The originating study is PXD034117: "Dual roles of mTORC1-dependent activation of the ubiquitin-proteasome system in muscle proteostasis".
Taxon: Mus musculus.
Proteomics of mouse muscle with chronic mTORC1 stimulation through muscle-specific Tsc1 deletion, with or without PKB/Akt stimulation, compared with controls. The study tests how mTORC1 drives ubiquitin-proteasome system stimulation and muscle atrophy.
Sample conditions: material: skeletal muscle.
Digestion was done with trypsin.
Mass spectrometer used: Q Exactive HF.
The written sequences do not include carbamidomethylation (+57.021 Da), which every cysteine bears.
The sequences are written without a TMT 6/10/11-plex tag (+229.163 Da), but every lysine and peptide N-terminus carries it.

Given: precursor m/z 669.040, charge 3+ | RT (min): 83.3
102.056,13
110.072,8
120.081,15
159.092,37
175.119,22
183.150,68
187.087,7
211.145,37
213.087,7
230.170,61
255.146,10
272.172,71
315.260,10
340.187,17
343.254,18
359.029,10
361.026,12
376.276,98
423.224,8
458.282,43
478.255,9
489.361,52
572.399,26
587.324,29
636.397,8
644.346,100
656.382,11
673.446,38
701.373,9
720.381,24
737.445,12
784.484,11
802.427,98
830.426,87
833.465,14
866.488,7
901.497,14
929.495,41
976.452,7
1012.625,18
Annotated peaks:
m/z 376.276: y1
m/z 489.361: y2
m/z 636.397: y3
m/z 737.445: y4
m/z 866.488: y5
m/z 343.254: b1
m/z 458.282: b2
m/z 587.324: b3
m/z 644.346: b4
m/z 830.426: b5
m/z 929.495: b6
m/z 572.399: y3-CH4SO
m/z 673.446: y4-CH4SO
m/z 1012.625: y7-CH4SO
m/z 315.260: a1
m/z 802.427: a5
m/z 901.497: a6
m/z 183.150: internal PL-CO
m/z 211.145: internal PL
m/z 340.187: internal PLE
m/z 102.056: Imm-E
m/z 159.092: Imm-W
m/z 230.170: cleaved tag
Candidates:
1. LDEGWVPLETM[Oxidation]IK - good, 90%
Calculated monoisotopic mass: 2004.1007 Da
Matched intensity: 79%
Bonds covered: 11 of 12
Protein: Lupus La protein homolog (Ssb, P32067)
Protein positions: 42-54
Taxon: Mus musculus
Residues whose order the peaks leave open: P7-L8